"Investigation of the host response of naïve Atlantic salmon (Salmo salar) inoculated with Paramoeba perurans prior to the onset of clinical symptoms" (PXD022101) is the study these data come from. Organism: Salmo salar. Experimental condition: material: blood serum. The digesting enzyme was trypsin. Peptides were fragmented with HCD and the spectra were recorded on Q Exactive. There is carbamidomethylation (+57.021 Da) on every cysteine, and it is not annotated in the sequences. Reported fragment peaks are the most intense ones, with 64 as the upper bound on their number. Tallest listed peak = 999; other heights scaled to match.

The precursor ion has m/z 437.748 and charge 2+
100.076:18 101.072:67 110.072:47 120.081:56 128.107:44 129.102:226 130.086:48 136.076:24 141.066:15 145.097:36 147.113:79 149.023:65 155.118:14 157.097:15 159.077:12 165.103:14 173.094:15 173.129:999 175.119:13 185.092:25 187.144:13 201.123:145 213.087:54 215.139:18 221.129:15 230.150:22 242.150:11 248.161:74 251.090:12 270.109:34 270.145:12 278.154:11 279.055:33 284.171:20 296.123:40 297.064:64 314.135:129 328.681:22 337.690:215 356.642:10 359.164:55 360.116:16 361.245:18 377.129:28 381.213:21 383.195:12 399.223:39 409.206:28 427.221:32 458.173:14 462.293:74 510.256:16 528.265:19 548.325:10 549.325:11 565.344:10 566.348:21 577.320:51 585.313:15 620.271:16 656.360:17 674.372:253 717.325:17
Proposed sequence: TVPDTITK [confident]
Mods: none
Formula: C38H67N9O14
Theoretical neutral mass: 873.4807 Da
Intensity explained: 72%
Bonds covered: 6 of 7
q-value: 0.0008
Observed mass: 873.481 Da
Order not fixed by the main ion series: T1-V2
Identified fragments: 129.102: y1-H2O, 130.086: y1-NH3, 147.113: y1, 173.129: a2, 185.092: int PD-CO, 187.144: int TI-CO, 201.123: b2, 213.087: int PD, 215.139: int TI, 230.150: y2-H2O, 248.161: y2, 296.123: int PDT-H2O, 314.135: int PDT, 328.681: y6-H2O 2+, 337.690: y6 2+, 361.245: y3, 427.221: int PDTI, 462.293: y4, 528.265: int PDTIT, 577.320: y5, 656.360: y6-H2O, 674.372: y6